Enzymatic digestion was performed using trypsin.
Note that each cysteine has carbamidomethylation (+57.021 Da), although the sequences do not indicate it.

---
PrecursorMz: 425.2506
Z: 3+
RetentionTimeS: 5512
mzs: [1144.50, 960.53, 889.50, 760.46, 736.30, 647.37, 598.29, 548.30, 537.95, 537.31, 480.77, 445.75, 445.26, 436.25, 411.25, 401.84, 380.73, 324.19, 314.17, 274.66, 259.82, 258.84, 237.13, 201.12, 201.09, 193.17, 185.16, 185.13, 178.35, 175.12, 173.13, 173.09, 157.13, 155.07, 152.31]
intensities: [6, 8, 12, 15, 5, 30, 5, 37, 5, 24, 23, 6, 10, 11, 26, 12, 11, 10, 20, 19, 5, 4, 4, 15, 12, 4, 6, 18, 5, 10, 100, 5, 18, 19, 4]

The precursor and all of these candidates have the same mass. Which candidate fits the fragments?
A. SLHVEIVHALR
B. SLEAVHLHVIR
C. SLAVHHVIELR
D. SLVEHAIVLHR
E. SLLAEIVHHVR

Best fit: E
Matched b and y ion counts: 3 for A, 3 for B, 3 for C, 3 for D and 14 for E.

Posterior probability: 0.99
Explained peaks: 175.12 is y1, 411.25 is y3, 548.30 is y4, 274.66 is y4^2+, 647.37 is y5, 324.19 is y5^2+, 760.46 is y6, 380.73 is y6^2+, 889.50 is y7, 445.26 is y7^2+, 960.53 is y8, 480.77 is y8^2+, 537.31 is y9^2+, 201.12 is b2, 436.25 is y7-18^2+, 173.13 is a2, 157.13 is internal-LA-28, 173.09 is internal-AE-28, 185.13 is internal-LA, 201.09 is internal-AE, 237.13 is internal-VH, 314.17 is internal-LAE